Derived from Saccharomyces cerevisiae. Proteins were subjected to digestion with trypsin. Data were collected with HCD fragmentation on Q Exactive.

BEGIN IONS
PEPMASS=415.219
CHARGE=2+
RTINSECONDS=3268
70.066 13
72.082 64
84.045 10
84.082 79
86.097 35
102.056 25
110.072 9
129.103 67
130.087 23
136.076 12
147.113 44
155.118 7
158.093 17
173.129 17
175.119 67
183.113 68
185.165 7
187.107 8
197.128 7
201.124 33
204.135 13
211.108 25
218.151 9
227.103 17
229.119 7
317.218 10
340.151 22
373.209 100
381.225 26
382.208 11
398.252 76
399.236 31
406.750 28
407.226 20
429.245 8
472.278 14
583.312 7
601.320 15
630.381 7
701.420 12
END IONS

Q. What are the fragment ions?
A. y1+ (147.113); y3+ (373.209); y4+ (472.278); y5+ (601.320); b2+ (229.119); y1-H2O+ (129.103); y1-NH3+ (130.087); y5-H2O+ (583.312); b2-H2O+ (211.108); b3-H2O+ (340.151); a1+ (102.056); a2+ (201.124); imm P (70.066); imm V (72.082); imm E-H2O (84.045); imm K-NH3 (84.082)

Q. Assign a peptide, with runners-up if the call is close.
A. EVEVPEK
ID confidence: 0.99

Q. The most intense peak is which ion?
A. The ion y3+ accounts for m/z 373.209: the last 3 residues (PEK), charge 1+.